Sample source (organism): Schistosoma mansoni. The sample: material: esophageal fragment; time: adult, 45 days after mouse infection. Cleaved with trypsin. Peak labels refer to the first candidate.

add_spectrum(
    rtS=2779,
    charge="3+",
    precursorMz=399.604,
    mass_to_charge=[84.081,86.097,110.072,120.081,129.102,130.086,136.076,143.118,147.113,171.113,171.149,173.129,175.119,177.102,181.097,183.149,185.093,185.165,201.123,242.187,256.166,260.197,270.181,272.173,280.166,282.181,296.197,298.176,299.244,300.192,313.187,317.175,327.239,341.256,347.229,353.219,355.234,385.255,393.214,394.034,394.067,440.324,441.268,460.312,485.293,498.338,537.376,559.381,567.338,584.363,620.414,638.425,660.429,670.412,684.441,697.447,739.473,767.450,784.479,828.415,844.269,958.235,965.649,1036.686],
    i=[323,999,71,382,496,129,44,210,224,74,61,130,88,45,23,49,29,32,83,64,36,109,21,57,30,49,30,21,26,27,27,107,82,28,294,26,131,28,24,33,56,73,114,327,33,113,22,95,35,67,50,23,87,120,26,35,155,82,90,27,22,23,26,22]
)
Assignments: 86.097 -> imm L/I | 129.102 -> y1-H2O+ | 460.312 -> y4+ | 84.081 -> imm K-NH3 | 347.229 -> y3+ | 147.113 -> y1+ | 739.473 -> y7-H2O+ | 173.129 -> internal TV-CO | 130.086 -> y1-NH3+ | 260.197 -> y2+ | 559.381 -> y5+ | 660.429 -> y6+ | 201.123 -> internal TV | 327.239 -> internal KVV | 440.324 -> b4+ | 242.187 -> b2+ | 620.414 -> b6-H2O+ | 282.181 -> internal VIS-H2O | 296.197 -> internal VVP | 280.166 -> internal VPT-H2O | 341.256 -> b3+ | 300.192 -> internal VIS | 638.425 -> b6+ | 537.376 -> b5+ | 298.176 -> internal VPT
Proposed peptide: IKVVPTVISIK, probability 0.99
Modifications: none
Molecular formula: C57H105N13O14
Calculated monoisotopic mass: 1195.7904 Da
Backbone bonds with an ion: 9 of 10
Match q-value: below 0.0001
Precursor neutral mass: 1195.790 Da